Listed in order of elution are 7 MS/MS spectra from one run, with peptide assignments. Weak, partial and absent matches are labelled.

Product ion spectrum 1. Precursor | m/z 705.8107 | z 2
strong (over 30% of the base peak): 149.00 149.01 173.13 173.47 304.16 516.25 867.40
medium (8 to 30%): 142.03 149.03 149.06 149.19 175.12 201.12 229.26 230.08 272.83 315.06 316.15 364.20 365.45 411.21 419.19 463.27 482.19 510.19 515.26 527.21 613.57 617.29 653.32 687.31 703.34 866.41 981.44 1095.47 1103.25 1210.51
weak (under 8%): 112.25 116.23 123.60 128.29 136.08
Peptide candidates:
1. SLDNNYSTPN[+0.9840]ER 0.98
Cleavages seen: 9 of 11
Source protein: Catenin delta-1 (CTNND1, O60716)
Species: Homo sapiens
Measured neutral mass: 1409.607 Da
Peak identities:
- 136.08: imm(Y)
- 173.13: a2
- 175.12: y1
- 201.12: b2
- 230.08: int. DN
- 304.16: y2
- 316.15: b3
- 419.19: y3
- 516.25: y4
- 527.21: b5-NH3
- 617.29: y5
- 687.31: y6-NH3
- 867.40: y7
- 981.44: y8
- 1095.47: y9
- 1210.51: y10

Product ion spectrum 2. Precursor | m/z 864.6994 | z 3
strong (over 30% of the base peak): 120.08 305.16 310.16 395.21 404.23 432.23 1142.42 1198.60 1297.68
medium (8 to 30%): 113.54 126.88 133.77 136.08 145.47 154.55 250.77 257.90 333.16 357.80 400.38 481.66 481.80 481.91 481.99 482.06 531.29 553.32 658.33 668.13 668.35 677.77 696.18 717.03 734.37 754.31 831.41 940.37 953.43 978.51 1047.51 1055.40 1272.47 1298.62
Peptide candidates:
1. K[+226.0776]VVDYSQFQESDDADEDYGR 0.40
Measured neutral mass: 2591.076 Da
Peak identities:
- 120.08: imm(F)
- 136.08: imm(Y)
- 395.21: y3
- 553.32: b3
- 668.35: b4
- 754.31: y6
- 831.41: b5
- 940.37: y8
- 1055.40: y9
- 1142.42: y10

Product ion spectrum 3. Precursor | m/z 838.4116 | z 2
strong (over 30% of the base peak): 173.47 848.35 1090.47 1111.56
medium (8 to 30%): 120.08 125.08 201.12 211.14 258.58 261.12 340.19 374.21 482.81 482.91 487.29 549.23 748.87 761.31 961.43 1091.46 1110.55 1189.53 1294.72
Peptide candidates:
1. LPYLVELSPDGS[+27.9949]DSR 0.45
2. LPYLVELSPDGSDS[+27.9949]R 0.45
Measured neutral mass: 1674.809 Da
Peak identities (first sequence):
- 201.12: int. LS
- 211.14: b2
- 261.12: int. PY
- 374.21: b3
- 487.29: b4
- 549.23: y5
- 761.31: y7
- 848.35: y8
- 961.43: y9
- 1090.47: y10

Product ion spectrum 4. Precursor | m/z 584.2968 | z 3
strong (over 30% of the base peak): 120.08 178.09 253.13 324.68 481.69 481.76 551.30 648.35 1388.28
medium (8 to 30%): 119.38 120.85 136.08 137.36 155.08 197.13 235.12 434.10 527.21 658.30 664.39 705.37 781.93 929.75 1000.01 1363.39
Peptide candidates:
1. LDDNSIQLFGPGIQPH 0.90
Cleavages seen: 5 of 15
Source protein: Afadin (AFDN, P55196)
Species: Homo sapiens
Measured neutral mass: 1749.869 Da
Peak identities:
- 120.08: imm(F)
- 235.12: y2-H2O
- 253.13: y2
- 324.68: y6^2
- 527.21: b5-H2O
- 551.30: y5
- 648.35: y6
- 658.30: b6
- 705.37: y7

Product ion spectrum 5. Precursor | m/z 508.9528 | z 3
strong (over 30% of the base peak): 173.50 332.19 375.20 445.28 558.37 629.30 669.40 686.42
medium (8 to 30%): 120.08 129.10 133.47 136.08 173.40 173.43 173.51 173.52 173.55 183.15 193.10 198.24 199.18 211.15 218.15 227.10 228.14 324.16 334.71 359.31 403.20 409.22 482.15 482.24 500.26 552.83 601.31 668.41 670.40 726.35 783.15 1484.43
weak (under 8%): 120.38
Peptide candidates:
1. GYSLPE[-18.0106]PIQLLNAK 0.65
2. GYS[-18.0106]LPEPIQLLNAK 0.15
Measured neutral mass: 1523.837 Da
Peak identities (first sequence):
- 129.10: y1-H2O
- 136.08: imm(Y)
- 183.15: int. LP-CO
- 193.10: a2
- 211.15: int. LP
- 218.15: y2
- 228.14: int. LN
- 332.19: y3
- 403.20: b4-H2O
- 445.28: y4
- 500.26: b5-H2O
- 552.83: y10^2
- 558.37: y5
- 629.30: b6
- 669.40: y6-NH3
- 686.42: y6
- 726.35: b7

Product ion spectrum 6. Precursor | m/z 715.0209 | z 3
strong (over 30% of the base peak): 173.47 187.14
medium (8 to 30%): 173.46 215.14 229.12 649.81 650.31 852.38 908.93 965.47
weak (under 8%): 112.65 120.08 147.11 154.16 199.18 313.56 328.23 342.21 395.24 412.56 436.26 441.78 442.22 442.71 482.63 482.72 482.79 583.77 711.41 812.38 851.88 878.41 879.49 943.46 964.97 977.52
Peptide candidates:
1. TILLSTTDPADFAVAEALEK with a calcium ion in place of two protons (+37.947 Da); the site is not settled 0.40
Measured neutral mass: 2142.041 Da
Peak identities:
- 120.08: imm(F)
- 147.11: y1
- 187.14: a2
- 215.14: b2
- 328.23: b3
- 649.81: y12^2
- 650.31: y12^2 isotope
- 851.88: y16^2
- 852.38: y16^2 isotope
- 964.97: y18^2
- 965.47: y18^2 isotope
- 977.52: y9

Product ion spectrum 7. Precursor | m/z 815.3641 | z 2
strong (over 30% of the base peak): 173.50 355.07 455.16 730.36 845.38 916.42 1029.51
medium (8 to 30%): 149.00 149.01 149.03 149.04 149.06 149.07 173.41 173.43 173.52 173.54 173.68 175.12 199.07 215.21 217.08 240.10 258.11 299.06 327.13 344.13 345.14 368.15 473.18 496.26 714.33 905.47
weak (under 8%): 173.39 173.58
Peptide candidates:
1. C[+58.0055]LS[-18.0106]EQIADAYSSFR 0.65
2. C[+58.0055]LSE[-18.0106]QIADAYSSFR 0.25
Source protein: Torsin-1A-interacting protein 1 (TOR1AIP1, Q5JTV8)
Species: Homo sapiens
Measured neutral mass: 1628.714 Da
Peak identities (first sequence):
- 175.12: y1
- 199.07: int. S[-18.0106]E
- 240.10: int. EQ-H2O
- 258.11: int. EQ
- 327.13: int. S[-18.0106]EQ
- 344.13: b3
- 455.16: b4-H2O
- 473.18: b4
- 496.26: y4
- 714.33: b6
- 730.36: y6
- 845.38: y7
- 916.42: y8
- 1029.51: y9

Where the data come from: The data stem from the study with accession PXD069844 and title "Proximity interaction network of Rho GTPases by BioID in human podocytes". Sample: Homo sapiens. The sample: material: immortalized podocytes, streptavidin pulldown; treatment: BioID bait Rac1; genotype: wild type. Protein cleavage by trypsin. What were the spectra measured on? Orbitrap Fusion.